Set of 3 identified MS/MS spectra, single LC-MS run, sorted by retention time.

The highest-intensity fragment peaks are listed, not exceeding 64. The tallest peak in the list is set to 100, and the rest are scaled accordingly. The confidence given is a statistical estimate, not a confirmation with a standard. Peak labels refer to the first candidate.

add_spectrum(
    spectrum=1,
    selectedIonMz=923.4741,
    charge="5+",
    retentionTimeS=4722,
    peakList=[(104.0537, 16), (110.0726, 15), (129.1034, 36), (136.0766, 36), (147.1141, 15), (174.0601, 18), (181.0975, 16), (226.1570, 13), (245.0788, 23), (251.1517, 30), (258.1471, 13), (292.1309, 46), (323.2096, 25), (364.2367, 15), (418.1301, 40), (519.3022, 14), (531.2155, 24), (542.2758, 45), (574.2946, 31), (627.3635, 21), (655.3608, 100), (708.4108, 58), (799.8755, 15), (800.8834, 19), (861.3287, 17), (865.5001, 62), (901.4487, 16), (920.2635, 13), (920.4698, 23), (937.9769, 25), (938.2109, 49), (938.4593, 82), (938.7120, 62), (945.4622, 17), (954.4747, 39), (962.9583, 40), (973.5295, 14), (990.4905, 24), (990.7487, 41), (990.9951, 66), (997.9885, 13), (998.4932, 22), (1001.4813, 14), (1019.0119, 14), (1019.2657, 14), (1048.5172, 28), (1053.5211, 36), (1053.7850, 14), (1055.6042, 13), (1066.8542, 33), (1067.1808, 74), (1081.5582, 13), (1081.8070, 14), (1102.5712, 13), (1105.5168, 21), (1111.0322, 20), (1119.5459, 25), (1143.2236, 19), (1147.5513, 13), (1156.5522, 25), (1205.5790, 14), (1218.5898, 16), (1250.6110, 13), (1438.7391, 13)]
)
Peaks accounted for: 147.1141 y1; 1048.5172 y9; 574.2946 y10^2+; 962.9583 y17^2+; 1205.5790 y21^2+; 1066.8542 y28^3+; 292.1309 b2; 542.2758 b4; 655.3608 b5; 865.5001 b7; 708.4108 b12^2+; 129.1034 y1-H2O; 258.1471 y2-H2O; 627.3635 a5; 323.2096 internal PPK; 364.2367 internal IHI; 104.0537 imm. M; 110.0726 imm. H; 136.0766 imm. Y; 1067.1808 y28^3+ iso1
Potential peptides:
- YQIHIPLPPKIDPTVTMMQVEEKPDVTYSDVGGC[Carbamidomethyl]KEQIEK, fairly high
Order taken from the database: Y1-Q2, I3-H4, P6-L7, P8-D12, P13-Q19, V20-K23, P24-D30, G32-E39

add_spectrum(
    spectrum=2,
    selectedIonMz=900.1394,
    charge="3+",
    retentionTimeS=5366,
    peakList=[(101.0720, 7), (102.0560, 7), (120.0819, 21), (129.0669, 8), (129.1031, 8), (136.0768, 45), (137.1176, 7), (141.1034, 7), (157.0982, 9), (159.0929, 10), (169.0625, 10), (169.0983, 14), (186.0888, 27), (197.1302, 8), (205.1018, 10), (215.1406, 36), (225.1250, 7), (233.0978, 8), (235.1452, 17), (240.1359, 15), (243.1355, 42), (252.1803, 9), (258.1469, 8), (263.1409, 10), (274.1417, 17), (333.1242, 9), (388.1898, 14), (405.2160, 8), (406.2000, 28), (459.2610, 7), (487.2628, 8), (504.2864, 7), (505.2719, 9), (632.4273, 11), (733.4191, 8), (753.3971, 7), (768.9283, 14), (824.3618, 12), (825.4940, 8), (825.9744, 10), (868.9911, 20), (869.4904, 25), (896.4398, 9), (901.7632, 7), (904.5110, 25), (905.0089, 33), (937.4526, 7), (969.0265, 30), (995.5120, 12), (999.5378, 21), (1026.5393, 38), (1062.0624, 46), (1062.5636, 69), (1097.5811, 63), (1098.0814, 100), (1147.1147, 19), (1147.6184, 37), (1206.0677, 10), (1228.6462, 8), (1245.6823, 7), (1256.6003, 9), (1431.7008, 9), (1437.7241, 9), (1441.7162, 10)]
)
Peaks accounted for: 768.9283 y14^2+; 868.9911 y16^2+; 904.5110 y17^2+; 969.0265 y18^2+; 1026.5393 y19^2+; 1062.0624 y20^2+; 1097.5811 y21^2+; 1147.1147 y22^2+; 1228.6462 y23^2+; 243.1355 b2; 406.2000 b3; 505.2719 b4; 225.1250 b2-H2O; 388.1898 b3-H2O; 487.2628 b4-H2O; 102.0560 a1; 215.1406 a2; 141.1034 internal AP-CO; 169.0983 internal AP; 235.1452 internal YV-CO; 263.1409 internal YV; 405.2160 internal YVAA; 101.0720 imm. Q; 120.0819 imm. F; 136.0768 imm. Y; 869.4904 y16^2+ iso1; 905.0089 y17^2+ iso1; 1062.5636 y20^2+ iso1; 1098.0814 y21^2+ iso1; 1147.6184 y22^2+ iso1
Potential peptides:
- ELYVAADEASIAPILAEAQAHFGRR, fairly high
Order taken from the database: E1-L2, S10-I11, A12-R25

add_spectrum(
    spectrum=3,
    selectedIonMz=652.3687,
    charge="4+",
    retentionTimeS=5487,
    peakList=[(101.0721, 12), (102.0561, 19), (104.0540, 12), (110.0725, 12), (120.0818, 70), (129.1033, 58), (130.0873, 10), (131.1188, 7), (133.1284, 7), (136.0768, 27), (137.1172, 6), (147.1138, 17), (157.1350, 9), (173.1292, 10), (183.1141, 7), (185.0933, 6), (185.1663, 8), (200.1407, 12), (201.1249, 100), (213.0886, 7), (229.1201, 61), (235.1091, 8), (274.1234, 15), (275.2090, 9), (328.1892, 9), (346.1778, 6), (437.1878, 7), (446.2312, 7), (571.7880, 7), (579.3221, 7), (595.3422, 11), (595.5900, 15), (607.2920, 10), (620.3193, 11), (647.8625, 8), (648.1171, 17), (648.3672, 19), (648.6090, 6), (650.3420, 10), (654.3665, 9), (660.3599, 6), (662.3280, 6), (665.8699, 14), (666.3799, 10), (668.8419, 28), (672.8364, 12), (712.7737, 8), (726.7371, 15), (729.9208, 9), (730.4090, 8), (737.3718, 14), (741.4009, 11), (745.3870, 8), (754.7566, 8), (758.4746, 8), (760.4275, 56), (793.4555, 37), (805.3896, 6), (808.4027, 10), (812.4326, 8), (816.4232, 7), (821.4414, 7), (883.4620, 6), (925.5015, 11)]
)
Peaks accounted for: 147.1138 y1; 275.2090 y2; 758.4746 y6; 665.8699 y11^2+; 729.9208 y12^2+; 925.5015 y15^2+; 726.7371 y18^3+; 760.4275 y19^3+; 793.4555 y20^3+; 595.3422 y20^4+; 229.1201 b2; 328.1892 b3; 129.1033 y1-H2O; 130.0873 y1-NH3; 201.1249 a2; 647.8625 p-H2O^4+; 648.1171 p-NH3^4+; 200.1407 internal KA; 101.0721 imm. Q; 102.0561 imm. E; 136.0768 imm. Y; 595.5900 y20^4+ iso1; 648.3672 p-NH3^4+ iso1
Potential peptides:
- DLVTSLKDYIKAEEDKLEQIKK, fairly high
Order taken from the database: D1-L2, S5-K7, D8-I10, A12-K16, L17-I20

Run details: Organism of origin: Homo sapiens. Sample details: extract: whole proteome; method: triplex SILAC (light/medium/heavy), basic reversed-phase fractionation, Q Exactive; silac mix: light DMSO, medium lenalidomide 1 uM, heavy lenalidomide 10 uM; fraction: 19. Protease: trypsin. Fragmentation by HCD.